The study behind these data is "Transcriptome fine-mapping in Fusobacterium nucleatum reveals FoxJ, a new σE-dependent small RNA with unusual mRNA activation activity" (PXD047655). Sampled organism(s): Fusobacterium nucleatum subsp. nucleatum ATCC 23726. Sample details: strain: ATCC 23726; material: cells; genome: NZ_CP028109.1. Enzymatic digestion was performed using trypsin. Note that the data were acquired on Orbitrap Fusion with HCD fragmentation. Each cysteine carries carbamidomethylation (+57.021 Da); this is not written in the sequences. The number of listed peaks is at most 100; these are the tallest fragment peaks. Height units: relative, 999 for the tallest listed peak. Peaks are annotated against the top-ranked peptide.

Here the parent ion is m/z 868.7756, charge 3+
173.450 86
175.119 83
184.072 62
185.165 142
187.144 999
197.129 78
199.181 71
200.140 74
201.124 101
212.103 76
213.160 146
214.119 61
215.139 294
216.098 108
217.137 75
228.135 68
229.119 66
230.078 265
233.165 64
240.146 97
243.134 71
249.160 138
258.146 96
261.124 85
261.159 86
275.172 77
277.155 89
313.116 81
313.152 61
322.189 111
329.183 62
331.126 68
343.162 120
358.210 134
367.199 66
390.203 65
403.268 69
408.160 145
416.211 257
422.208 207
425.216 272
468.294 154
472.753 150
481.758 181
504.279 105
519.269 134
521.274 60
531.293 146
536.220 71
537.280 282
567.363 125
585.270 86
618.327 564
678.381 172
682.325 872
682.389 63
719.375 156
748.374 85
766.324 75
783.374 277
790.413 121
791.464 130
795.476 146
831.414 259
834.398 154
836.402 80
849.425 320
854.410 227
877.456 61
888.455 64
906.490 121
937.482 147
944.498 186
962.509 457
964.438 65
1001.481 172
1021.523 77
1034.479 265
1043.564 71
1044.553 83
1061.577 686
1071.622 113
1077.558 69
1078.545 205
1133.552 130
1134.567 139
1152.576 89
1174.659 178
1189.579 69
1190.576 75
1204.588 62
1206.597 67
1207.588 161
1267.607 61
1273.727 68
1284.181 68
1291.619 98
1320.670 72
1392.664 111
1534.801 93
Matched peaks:
- int(LV-CO), 185.165
- int(TL-CO), 187.144
- int(TL-H2O), 197.129
- int(NP), 212.103
- int(LV), 213.160
- int(TL), 215.139
- int(TN), 216.098
- int(DN), 230.078
- y2-NH3, 258.146
- int(PY), 261.124
- y2, 275.172
- int(DNT-H2O), 313.116
- int(TNP), 313.152
- b3, 322.189
- int(NTL), 329.183
- int(DNT), 331.126
- y3-CH4SO, 358.210
- int(PYM[Oxidation]), 408.160
- b8-H2O++, 416.211
- y3, 422.208
- b8++, 425.216
- b9-H2O++, 472.753
- b9++, 481.758
- b5-H2O, 519.269
- y4-CH4SO, 521.274
- b10++, 531.293
- int(PYM[Oxidation]Q), 536.220
- b5, 537.280
- y4, 585.270
- y5-CH4SO, 618.327
- y5, 682.325
- y6-CH4SO, 719.375
- b7, 748.374
- y6, 783.374
- y7-CH4SO, 790.413
- b8-H2O, 831.414
- y7-H2O, 836.402
- b8, 849.425
- y7, 854.410
- y8-CH4SO, 937.482
- b9-H2O, 944.498
- b9, 962.509
- y8, 1001.481
- b10-H2O, 1043.564
- b10-NH3, 1044.553
- b10, 1061.577
- y20-NH3++, 1133.552
- y10-CH4SO, 1152.576
- b11, 1174.659
- y11-CH4SO, 1267.607
- b12, 1273.727
Interpretation: IAHTNPNTLVIVDNTFATPYM[Oxidation]QK [70%] / LAHTNPNTLVIVDNTFATPYM[Oxidation]QK [25%]
Mass alone cannot separate the I and L versions.